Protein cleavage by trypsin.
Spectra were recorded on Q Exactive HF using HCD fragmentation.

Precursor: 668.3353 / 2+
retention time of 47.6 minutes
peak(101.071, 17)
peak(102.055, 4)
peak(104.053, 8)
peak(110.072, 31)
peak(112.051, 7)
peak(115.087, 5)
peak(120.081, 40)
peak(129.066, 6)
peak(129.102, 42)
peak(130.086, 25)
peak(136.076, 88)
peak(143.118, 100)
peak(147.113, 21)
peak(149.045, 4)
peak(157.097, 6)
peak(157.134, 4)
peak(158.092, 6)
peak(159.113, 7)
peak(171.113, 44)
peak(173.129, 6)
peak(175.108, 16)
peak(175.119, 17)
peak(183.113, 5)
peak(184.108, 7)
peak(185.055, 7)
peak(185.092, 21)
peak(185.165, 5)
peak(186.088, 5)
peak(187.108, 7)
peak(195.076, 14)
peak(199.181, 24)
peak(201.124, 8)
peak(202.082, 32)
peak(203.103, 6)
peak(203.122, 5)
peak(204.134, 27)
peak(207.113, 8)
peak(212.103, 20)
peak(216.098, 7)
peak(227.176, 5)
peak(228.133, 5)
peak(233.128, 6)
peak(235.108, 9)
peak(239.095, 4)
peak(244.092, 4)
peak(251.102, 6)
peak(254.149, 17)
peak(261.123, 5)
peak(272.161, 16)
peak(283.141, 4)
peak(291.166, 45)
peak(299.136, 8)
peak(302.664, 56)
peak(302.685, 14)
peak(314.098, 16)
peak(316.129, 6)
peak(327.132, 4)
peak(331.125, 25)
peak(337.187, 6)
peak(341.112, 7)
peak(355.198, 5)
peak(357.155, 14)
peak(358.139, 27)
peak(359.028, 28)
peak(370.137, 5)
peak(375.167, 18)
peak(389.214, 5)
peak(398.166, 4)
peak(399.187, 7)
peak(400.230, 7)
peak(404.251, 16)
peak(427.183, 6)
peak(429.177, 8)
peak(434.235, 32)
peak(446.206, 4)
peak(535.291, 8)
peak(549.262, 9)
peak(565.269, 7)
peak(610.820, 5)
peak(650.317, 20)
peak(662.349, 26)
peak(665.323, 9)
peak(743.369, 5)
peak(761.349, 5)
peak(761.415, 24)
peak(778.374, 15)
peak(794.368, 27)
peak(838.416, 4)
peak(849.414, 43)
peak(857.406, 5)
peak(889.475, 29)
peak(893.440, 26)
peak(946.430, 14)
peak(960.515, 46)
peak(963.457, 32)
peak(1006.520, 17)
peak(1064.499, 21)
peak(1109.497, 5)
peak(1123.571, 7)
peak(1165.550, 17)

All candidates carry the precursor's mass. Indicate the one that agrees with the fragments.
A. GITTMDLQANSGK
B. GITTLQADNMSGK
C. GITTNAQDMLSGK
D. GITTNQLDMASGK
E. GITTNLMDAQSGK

GITTNAQDMLSGK, option C. Ion types: b and y; matched: 8 for A, 8 for B, 13 for C, 9 for D and 9 for E.

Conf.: very high, 99%
Assignments: 101.071 (Q immonium), 104.053 (M immonium), 129.102 (y1-H2O), 130.086 (y1-NH3), 143.118 (a2), 147.113 (y1), 171.113 (b2), 187.108 (y2-NH3), 204.134 (y2), 254.149 (b3-H2O), 272.161 (b3), 291.166 (y3), 355.198 (b4-H2O), 404.251 (y4), 535.291 (y5), 650.317 (y6), 761.349 (y7-NH3), 778.374 (y7), 849.414 (y8), 946.430 (y9-NH3), 963.457 (y9), 1064.499 (y10), 1165.550 (y11)